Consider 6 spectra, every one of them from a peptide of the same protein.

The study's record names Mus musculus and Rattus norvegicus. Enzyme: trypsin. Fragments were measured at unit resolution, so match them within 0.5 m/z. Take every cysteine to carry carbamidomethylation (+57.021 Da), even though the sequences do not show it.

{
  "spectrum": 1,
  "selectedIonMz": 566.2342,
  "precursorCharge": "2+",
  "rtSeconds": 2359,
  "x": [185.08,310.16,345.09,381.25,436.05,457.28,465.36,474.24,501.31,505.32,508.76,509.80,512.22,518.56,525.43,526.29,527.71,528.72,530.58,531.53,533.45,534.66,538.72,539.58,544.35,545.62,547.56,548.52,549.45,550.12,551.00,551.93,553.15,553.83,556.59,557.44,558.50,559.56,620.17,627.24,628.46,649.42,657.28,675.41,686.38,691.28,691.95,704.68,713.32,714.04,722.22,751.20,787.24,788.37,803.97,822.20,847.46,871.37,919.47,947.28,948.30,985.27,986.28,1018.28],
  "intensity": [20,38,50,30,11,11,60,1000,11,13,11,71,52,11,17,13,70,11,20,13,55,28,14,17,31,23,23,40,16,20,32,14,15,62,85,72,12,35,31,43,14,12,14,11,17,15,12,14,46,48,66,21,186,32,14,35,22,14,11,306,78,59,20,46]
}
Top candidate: LACCDMAYK (0.99)
Annotated peaks: {"b2": 185.08, "y2": 310.16, "b3": 345.09, "y3": 381.25, "y7++": 474.24, "y8++": 509.80, "y4": 512.22, "b5": 620.17, "y5": 627.24, "b6": 751.20, "y6": 787.24, "y6 iso1": 788.37, "b7": 822.20, "y7": 947.28, "y7 iso1": 948.30, "b8": 985.27, "b8 iso1": 986.28, "y8": 1018.28}

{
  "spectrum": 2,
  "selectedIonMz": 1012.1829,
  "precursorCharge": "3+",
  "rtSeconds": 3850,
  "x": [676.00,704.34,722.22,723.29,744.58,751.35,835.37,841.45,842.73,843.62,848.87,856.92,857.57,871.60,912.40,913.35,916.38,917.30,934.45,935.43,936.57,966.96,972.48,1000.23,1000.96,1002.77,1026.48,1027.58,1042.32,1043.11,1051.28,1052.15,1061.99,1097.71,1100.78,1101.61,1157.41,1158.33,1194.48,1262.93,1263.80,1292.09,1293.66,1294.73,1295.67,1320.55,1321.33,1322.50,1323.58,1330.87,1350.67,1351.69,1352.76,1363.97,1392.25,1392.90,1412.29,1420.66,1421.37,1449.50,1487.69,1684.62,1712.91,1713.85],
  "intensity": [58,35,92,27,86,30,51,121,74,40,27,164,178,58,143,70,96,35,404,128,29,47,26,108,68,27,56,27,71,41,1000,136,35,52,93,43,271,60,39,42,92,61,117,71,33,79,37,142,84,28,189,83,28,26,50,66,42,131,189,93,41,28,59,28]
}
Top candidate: HGGGSGGPDLVPYQPQHGPGLNAPQGLASLR (0.99)
Annotated peaks: {"y14++": 676.00, "b9": 722.22, "b9 iso1": 723.29, "y15++": 744.58, "b10": 835.37, "y8": 841.45, "y17++": 856.92, "y9": 912.40, "y9 iso1": 913.35, "b11-H2O": 916.38, "b11-H2O iso1": 917.30, "b11": 934.45, "b11 iso1": 935.43, "y10": 1026.48, "y10 iso1": 1027.58, "y20++": 1051.28, "b22++": 1061.99, "b23++": 1097.71, "y21++": 1100.78, "y22++": 1157.41, "b13": 1194.48, "y13": 1293.66, "y13 iso1": 1294.73, "b14": 1322.50, "b14 iso1": 1323.58, "y14": 1350.67, "y14 iso1": 1351.69, "y28++": 1392.25, "y29++": 1420.66, "y30++": 1449.50, "y15": 1487.69, "b17": 1684.62, "y17": 1712.91, "y17 iso1": 1713.85}

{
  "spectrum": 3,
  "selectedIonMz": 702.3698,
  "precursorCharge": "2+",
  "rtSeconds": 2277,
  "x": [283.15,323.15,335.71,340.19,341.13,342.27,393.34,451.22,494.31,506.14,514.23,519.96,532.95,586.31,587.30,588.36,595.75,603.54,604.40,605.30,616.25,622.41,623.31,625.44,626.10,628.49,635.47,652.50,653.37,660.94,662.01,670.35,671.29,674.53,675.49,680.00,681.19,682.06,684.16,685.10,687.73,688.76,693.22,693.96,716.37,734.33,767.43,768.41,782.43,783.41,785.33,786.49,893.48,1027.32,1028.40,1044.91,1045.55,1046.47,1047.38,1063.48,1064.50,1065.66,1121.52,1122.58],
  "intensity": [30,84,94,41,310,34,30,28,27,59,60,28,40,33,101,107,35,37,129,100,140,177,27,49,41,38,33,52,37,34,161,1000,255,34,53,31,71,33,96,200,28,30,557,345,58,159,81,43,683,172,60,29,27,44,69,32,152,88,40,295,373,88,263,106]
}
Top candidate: GPQGPGQPSGSLPPK (0.99)
Annotated peaks: {"b3": 283.15, "y3-H2O or b4-NH3": 323.15, "b4": 340.19, "y3": 341.13, "b6": 494.31, "y13-H2O++": 616.25, "y13++": 625.44, "p-H2O++": 693.22, "y8": 782.43, "y8 iso1": 783.41, "y9-NH3": 893.48, "b12": 1063.48, "y11": 1064.50, "y11 iso1": 1065.66, "y12": 1121.52, "y12 iso1": 1122.58}

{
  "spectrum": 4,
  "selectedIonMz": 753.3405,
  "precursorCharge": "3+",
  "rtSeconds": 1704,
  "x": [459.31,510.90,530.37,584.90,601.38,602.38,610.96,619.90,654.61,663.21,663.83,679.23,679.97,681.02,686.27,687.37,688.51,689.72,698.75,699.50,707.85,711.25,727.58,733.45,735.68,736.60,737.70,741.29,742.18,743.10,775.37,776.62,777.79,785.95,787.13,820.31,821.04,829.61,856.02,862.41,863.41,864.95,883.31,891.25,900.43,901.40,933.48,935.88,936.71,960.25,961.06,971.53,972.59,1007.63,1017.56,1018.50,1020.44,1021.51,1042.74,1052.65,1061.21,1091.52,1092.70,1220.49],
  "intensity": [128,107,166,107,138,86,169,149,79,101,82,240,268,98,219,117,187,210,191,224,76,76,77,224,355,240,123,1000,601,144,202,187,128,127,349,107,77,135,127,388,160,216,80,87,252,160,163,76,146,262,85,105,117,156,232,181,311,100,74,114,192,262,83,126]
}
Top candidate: HSDSGSDSKHEASASSSAAAAAAR (0.99)
Annotated peaks: {"y5": 459.31, "y12++": 510.90, "y6": 530.37, "y7": 601.38, "y14++ or b12-H2O++": 610.96, "b12++": 619.90, "b13++": 663.21, "b7": 686.27, "b7 iso1": 687.37, "b14++": 698.75, "y23+++": 707.85, "b15-H2O++": 733.45, "y9": 775.37, "b16++": 785.95, "y17++": 787.13, "b17++": 829.61, "b18-H2O++": 856.02, "y10": 862.41, "y10 iso1": 863.41, "b18++": 864.95, "b9-H2O": 883.31, "b19++": 900.43, "y11": 933.48, "b20++": 935.88, "y21++": 960.25, "b21++": 971.53, "y22++": 1017.56, "y12": 1020.44, "y12 iso1": 1021.51, "b23++": 1042.74, "y23++": 1061.21, "y13": 1091.52, "y13 iso1": 1092.70, "y14 or b12-H2O": 1220.49}

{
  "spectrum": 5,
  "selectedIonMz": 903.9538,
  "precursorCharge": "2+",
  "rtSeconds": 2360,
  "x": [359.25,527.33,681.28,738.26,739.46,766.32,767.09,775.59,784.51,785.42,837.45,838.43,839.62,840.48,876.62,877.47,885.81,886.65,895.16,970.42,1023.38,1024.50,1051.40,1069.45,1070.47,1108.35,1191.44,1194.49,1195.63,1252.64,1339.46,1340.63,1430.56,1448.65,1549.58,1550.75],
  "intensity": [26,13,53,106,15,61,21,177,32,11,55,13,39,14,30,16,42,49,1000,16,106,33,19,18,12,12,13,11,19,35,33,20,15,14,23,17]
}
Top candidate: EKPLSGGDGEVGPPQPSR (0.99)
Annotated peaks: {"y3": 359.25, "y6": 681.28, "y7": 738.26, "y7 iso1": 739.46, "b8-H2O": 766.32, "y16++": 775.59, "b8": 784.51, "b8 iso1": 785.42, "y8": 837.45, "y8 iso1": 838.43, "y17++": 839.62, "p-H2O++": 895.16, "b10": 970.42, "y10": 1023.38, "y10 iso1": 1024.50, "b11": 1069.45, "b11 iso1": 1070.47, "y13": 1252.64, "y14": 1339.46, "y14 iso1": 1340.63, "b15": 1448.65, "y16": 1549.58, "y16 iso1": 1550.75}

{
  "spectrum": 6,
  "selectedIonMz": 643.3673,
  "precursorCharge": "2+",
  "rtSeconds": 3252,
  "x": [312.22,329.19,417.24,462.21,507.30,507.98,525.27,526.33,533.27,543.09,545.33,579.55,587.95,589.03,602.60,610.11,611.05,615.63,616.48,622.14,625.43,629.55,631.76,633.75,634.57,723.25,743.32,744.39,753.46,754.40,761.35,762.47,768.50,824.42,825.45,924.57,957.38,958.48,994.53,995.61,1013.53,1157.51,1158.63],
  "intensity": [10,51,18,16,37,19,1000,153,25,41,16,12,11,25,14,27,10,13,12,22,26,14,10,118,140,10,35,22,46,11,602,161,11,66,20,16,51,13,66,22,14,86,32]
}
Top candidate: KYGLALDPVPGR (0.99)
Annotated peaks: {"y3": 329.19, "y5-H2O": 507.30, "y5": 525.27, "y5 iso1": 526.33, "b5": 533.27, "p-H2O++": 634.57, "b7-H2O": 743.32, "y7": 753.46, "y7 iso1": 754.40, "b7": 761.35, "b7 iso1": 762.47, "y8": 824.42, "y8 iso1": 825.45, "b9": 957.38, "b9 iso1": 958.48, "y10": 994.53, "y10 iso1": 995.61, "y11": 1157.51, "y11 iso1": 1158.63}

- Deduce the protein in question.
  Protein bassoon (Bsn, O88778, Rattus norvegicus).